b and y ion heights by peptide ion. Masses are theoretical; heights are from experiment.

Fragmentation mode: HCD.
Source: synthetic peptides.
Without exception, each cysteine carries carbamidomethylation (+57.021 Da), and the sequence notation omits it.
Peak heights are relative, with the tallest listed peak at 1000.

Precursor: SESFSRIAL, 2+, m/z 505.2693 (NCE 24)
793.46	1000 [y7]
217.08	580 [b2]
559.36	210 [y5]
706.42	200 [y6]
807.40	160 [b7]
878.44	140 [b8]
439.72	130 [b8++]
203.14	110 [y2]
304.11	110 [b3]
132.10	100 [y1]
397.23	60 [y7++]
694.32	60 [b6]
404.20	50 [b7++]
472.32	40 [y4]
347.66	30 [b6++]
316.22	10 [y3]
461.75	10 [y8++]

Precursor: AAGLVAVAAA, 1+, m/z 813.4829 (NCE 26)
483.29	1000 [b6]
582.36	630 [b7]
412.26	470 [b5]
653.40	450 [b8]
313.19	330 [b4]
724.44	210 [b9]
402.23	60 [y5]
232.13	30 [y3]
200.10	20 [b3]
331.20	20 [y4]
501.30	20 [y6]
143.08	10 [b2]

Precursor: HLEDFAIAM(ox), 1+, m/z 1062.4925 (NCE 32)
713.33	1000 [b6]
826.41	590 [b7]
251.15	470 [b2]
495.22	400 [b4]
642.29	390 [b5]
897.45	280 [b8]
380.19	150 [b3]
237.09	90 [y2]
166.05	50 [y1]

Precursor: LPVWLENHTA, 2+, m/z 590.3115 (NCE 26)
533.77	1000 [y9++]
870.41	700 [y7]
969.48	380 [y8]
211.14	340 [b2]
684.33	340 [y6]
545.79	270 [b9++]
310.21	200 [b3]
571.25	170 [y5]
495.26	150 [b8++]
496.29	150 [b4]
1066.53	140 [y9]
191.10	90 [y2]
442.20	60 [y4]
328.16	50 [y3]
609.38	50 [b5]
989.52	50 [b8]
485.24	40 [y8++]
738.42	30 [b6]
435.71	20 [y7++]

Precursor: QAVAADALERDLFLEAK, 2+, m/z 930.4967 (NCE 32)
218.15	1000 [y2]
299.17	765 [b3]
200.10	706 [b2]
147.11	588 [y1]
1561.82	529 [y14]
347.19	412 [y3]
1304.72	412 [y11]
1490.78	412 [y13]
1400.72	353 [b13]
1419.75	353 [y12]
1642.84	353 [b15]
460.28	294 [y4]
652.86	235 [y11++]
830.95	235 [y15++]
866.47	235 [y16++]
1140.56	235 [b11]
1513.80	235 [b14]
370.21	177 [b4]
570.79	177 [b11++]
607.34	177 [y5]
627.31	177 [b7]
720.43	177 [y6]
991.56	177 [y8]
1120.60	177 [y9]
1253.65	177 [b12]
1660.89	177 [y15]
700.86	118 [b13++]
781.41	118 [y14++]
1233.68	118 [y10]
821.93	59 [b15++]
857.44	59 [b16++]
1025.54	59 [b10]

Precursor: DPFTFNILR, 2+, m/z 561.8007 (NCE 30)
763.45	1000 [y6]
662.40	740 [y5]
910.51	570 [y7]
213.09	410 [b2]
515.33	290 [y4]
360.16	240 [b3]
504.29	230 [y8++]
175.12	110 [y1]
461.20	110 [b4]
288.20	90 [y2]
401.29	70 [y3]
455.76	30 [y7++]
382.23	20 [y6++]

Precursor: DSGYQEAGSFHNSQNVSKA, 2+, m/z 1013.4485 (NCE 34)
305.18	1000 [y3]
218.15	823 [y2]
423.15	557 [b4]
984.49	468 [y9]
1275.61	456 [y12]
847.43	443 [y8]
260.09	418 [b3]
733.38	342 [y7]
1346.64	316 [y13]
551.21	279 [b5]
404.25	240 [y4]
518.29	228 [y5]
680.25	190 [b6]
1131.55	177 [y10]
203.07	165 [b2]
1179.47	139 [b11]
1218.59	139 [y11]
646.35	114 [y6]
1293.51	114 [b12]
1475.69	114 [y14]
751.29	101 [b7]
673.83	89 [y13++]
808.31	89 [b8]
802.38	63 [y15++]
638.31	51 [y12++]
738.35	51 [y14++]
883.91	51 [y16++]
912.42	51 [y17++]
955.93	51 [y18++]
1380.55	51 [b13]
811.83	38 [b15++]

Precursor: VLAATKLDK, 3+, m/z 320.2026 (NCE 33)
375.22	1000 [y3]
262.14	730 [y2]
604.37	540 [y5]
147.11	500 [y1]
675.40	470 [y6]
503.32	420 [y4]
746.44	310 [y7]
338.21	250 [y6++]
302.69	190 [y5++]
373.72	160 [y7++]
213.16	150 [b2]
252.16	40 [y4++]
284.20	20 [b3]
430.27	10 [y8++]

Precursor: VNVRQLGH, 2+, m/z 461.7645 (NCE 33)
156.08	1000 [y1]
767.45	680 [b7]
213.10	320 [y2]
412.23	180 [y7++]
823.45	180 [y7]
710.43	170 [b6]
597.35	130 [b5]
709.41	130 [y6]
214.12	120 [b2]
469.29	100 [b4]
610.34	80 [y5]
355.21	40 [y6++]
326.18	20 [y3]

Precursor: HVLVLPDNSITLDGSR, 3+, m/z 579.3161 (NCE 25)
648.33	1000 [y6]
562.37	500 [b5]
547.28	250 [y5]
488.27	220 [b9++]
761.42	220 [y7]
434.20	210 [y4]
975.53	190 [b9]
449.29	140 [b4]
319.17	130 [y3]
587.79	130 [y11++]
595.33	90 [b11++]
848.45	80 [y8]
237.13	70 [b2]
774.45	70 [b7]
888.49	60 [b8]
350.22	50 [b3]
444.75	50 [b8++]
175.12	40 [y1]
324.67	40 [y6++]
381.21	30 [y7++]
1088.61	30 [b10]
424.73	20 [y8++]
962.49	20 [y9]
1077.52	20 [y10]
274.15	10 [y5++]
1174.57	10 [y11]
1189.66	10 [b11]

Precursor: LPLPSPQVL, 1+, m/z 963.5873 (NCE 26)
640.37	1000 [y6]
456.28	410 [y4]
832.49	320 [b8]
508.31	180 [b5]
753.45	140 [y7]
850.50	110 [y8]
733.42	90 [b7]
211.14	30 [b2]
324.23	30 [b3]
421.28	30 [b4]
543.31	30 [y5]

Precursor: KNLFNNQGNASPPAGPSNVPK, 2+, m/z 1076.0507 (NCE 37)
244.17	1000 [y2]
963.53	840 [y10]
1188.58	200 [b11]
147.11	190 [y1]
698.38	190 [y7]
866.47	170 [y9]
1050.56	150 [y11]
503.30	120 [b4]
641.36	120 [y6]
343.23	80 [y3]
356.23	80 [b3]
1292.66	80 [y14]
243.15	70 [b2]
859.44	70 [b7]
617.34	60 [b5]
731.38	60 [b6]
769.42	60 [y8]
1030.51	60 [b9]
1101.54	60 [b10]
1453.72	40 [b14]
457.28	30 [y4]
916.46	30 [b8]
1121.59	30 [y12]
1420.72	30 [y15]

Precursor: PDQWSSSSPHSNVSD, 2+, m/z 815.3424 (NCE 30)
341.15	1000 [b3]
755.33	420 [y7]
1103.46	410 [y11]
213.09	340 [b2]
655.77	240 [b12++]
1016.43	240 [y10]
1289.54	230 [y12]
527.22	190 [b4]
705.31	160 [b13++]
929.40	130 [y9]
658.28	110 [y6]
842.36	100 [y8]
221.08	90 [y2]
614.26	80 [b5]
748.82	80 [b14++]
555.24	70 [b10++]
598.75	70 [b11++]
1532.62	70 [y14]
1109.46	60 [b10]
701.29	40 [b6]
521.22	30 [y5]
875.35	30 [b8]
134.04	20 [y1]
320.15	20 [y3]